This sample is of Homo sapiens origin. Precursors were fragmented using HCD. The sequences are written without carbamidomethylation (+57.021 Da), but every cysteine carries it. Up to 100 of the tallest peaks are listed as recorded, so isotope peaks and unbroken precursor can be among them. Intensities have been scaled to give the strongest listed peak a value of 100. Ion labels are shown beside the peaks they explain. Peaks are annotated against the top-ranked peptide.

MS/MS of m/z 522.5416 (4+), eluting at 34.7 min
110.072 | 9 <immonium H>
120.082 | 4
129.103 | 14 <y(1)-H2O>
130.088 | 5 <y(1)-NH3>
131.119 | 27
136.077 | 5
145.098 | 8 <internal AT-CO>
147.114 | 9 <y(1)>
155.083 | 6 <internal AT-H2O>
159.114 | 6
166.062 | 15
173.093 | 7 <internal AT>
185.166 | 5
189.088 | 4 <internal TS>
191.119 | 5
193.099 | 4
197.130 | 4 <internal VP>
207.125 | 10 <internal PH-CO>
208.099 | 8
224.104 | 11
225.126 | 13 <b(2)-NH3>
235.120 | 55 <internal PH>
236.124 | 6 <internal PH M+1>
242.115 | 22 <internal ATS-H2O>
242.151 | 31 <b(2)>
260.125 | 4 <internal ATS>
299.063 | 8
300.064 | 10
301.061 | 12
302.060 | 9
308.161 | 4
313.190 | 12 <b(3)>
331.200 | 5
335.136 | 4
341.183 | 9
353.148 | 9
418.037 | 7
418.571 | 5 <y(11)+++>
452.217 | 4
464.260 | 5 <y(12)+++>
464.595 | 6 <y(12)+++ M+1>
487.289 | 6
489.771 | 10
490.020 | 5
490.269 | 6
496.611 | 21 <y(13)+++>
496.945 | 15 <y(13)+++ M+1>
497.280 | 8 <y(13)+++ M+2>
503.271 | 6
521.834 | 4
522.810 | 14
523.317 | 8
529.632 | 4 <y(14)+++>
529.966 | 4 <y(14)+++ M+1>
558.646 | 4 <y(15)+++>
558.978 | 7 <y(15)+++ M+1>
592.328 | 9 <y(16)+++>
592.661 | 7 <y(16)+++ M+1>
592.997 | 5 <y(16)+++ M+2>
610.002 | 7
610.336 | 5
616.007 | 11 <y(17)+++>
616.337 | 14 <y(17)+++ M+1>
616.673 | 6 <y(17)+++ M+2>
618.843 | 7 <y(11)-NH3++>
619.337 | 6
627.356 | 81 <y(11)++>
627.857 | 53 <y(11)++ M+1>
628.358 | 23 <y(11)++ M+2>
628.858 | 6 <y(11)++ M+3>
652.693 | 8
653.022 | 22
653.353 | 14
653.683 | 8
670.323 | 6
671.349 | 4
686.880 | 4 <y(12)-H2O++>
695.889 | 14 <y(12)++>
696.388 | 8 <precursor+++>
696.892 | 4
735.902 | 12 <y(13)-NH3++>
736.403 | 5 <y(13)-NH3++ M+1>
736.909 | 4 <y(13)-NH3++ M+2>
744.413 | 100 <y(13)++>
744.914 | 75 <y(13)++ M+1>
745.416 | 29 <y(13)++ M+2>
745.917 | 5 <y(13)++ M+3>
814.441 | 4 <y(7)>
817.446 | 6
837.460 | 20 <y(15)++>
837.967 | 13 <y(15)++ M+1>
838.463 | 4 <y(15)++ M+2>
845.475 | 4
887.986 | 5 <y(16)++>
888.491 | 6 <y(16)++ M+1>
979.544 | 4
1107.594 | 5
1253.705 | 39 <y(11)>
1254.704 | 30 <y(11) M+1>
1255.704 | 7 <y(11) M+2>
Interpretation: LQATSVPHPVSRPLNNTQK, probability 99%
Modified residues: none | Molecular formula: C90H151N29O28 | Calculated monoisotopic mass: 2086.1283 Da | Explained intensity: 73% | Bond coverage: 9 of 18 | From protein: Aurora kinase A (AURKA, O14965) | Protein's organism: Homo sapiens | Neutral mass: 2086.137 Da | Residues the ladder does not order: L1-Q2, P9-R12, P13-Q18